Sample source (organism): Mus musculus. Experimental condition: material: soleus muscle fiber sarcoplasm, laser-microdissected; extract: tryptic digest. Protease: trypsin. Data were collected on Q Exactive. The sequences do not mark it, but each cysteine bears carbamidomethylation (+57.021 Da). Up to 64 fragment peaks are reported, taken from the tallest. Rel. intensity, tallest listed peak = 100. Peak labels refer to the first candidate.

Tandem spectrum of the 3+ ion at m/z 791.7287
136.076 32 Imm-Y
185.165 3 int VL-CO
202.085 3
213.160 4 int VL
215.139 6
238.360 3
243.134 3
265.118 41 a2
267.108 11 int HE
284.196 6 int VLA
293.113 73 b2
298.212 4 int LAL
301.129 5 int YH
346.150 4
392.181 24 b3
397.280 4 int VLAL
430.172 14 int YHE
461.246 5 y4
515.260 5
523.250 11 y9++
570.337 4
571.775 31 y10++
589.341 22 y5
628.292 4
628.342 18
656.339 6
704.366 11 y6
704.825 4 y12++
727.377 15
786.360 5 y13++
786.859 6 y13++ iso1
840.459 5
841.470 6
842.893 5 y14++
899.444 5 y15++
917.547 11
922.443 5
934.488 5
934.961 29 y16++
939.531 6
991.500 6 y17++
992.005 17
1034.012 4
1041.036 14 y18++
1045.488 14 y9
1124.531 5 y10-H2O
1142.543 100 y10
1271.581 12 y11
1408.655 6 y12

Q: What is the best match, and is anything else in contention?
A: YEVLALLYHEPPEDDKASQR
Assignment confidence: 99%

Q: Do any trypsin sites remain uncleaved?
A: 1 left uncut: after K16.